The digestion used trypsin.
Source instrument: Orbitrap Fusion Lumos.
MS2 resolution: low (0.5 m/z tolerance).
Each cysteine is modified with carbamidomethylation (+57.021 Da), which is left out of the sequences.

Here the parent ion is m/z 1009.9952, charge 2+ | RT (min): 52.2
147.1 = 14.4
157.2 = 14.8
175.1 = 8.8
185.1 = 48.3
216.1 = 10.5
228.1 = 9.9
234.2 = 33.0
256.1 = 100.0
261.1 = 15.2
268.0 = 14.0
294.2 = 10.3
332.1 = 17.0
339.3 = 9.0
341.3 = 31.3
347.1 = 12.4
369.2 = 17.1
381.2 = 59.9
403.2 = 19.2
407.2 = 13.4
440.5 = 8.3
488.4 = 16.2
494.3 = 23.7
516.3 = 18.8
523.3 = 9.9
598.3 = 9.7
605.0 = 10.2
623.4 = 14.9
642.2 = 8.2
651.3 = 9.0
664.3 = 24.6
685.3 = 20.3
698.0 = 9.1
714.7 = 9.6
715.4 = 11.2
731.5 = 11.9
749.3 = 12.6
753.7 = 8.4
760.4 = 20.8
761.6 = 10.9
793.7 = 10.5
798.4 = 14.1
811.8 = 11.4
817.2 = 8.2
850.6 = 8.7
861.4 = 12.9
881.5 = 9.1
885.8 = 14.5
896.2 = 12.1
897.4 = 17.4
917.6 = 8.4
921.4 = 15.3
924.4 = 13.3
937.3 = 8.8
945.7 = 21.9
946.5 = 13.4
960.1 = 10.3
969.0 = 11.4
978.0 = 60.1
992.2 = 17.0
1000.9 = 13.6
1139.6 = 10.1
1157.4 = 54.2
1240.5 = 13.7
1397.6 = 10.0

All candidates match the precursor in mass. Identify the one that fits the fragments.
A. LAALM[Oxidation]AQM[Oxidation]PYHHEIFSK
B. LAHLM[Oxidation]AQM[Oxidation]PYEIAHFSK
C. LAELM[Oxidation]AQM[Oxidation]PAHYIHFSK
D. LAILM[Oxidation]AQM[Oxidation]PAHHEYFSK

Candidate A, LAALM[Oxidation]AQM[Oxidation]PYHHEIFSK. Matched b and y ions: 15 for A, 7 for B, 7 for C and 9 for D.

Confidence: 99%
Assigned peaks:
| m/z | ion |
|---|---|
| 147.1 | y1 |
| 157.2 | a2 |
| 185.1 | b2 |
| 228.1 | a3 |
| 234.2 | y2 |
| 256.1 | b3 |
| 341.3 | a4 |
| 369.2 | b4 |
| 381.2 | y3 |
| 488.4 | a5 |
| 494.3 | y4 |
| 516.3 | b5 |
| 623.4 | y5 |
| 715.4 | b7 |
| 760.4 | y6 |
| 897.4 | y7 |
| 1000.9 | parent-18(2+) |
| 1139.6 | y9-18 |
| 1157.4 | y9 |